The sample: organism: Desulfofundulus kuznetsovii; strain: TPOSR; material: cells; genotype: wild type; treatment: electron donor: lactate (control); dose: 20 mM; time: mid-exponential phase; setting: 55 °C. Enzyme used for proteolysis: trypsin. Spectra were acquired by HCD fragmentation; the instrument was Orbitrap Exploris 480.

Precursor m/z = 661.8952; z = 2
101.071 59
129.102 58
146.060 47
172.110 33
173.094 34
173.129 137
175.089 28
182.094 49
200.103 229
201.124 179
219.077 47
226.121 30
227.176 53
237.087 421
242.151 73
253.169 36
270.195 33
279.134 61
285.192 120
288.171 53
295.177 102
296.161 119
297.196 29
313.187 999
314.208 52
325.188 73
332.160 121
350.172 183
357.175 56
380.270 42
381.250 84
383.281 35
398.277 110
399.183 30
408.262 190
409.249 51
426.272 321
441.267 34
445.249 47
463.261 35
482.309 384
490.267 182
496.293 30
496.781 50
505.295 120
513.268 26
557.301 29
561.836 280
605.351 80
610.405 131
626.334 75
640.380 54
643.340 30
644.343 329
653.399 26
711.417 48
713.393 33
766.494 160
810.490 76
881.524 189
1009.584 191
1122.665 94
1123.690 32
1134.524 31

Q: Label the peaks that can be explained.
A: 482.309 y4+, 610.405 y5+ +K, 766.494 y7+ +GV, 881.524 y8+ +D, 441.267 y8++, 1009.584 y9+ +Q, 505.295 y9++, 1122.665 y10+ +I, 561.836 y10++, 201.124 b2+ +SI, 314.208 b3+ +I, 557.301 b5+ +QD, 713.393 b7+ +GV, 270.195 y2-H2O+, 496.293 y9-H2O++, 496.781 y9-NH3++, 173.129 a2+, 285.192 internal GVK, 357.175 internal IQD, 101.071 imm. Q

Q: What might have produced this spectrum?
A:
  SIIQDGVKPPRL, 99%

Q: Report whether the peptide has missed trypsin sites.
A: Total missed: 1 (after R11).

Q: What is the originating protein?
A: sulfate adenylyltransferase (SAMN02745218_02692, A0A1M5D1D0, Desulfofundulus australicus), residues 366 to 377; the same sequence is also encoded elsewhere (other genes: 2).

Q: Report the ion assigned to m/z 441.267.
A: What appears at m/z 441.267 is y8++, namely the last 8 residues (DGVKPPRL), charge 2+.

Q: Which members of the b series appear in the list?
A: b2, b3, b5 and b7.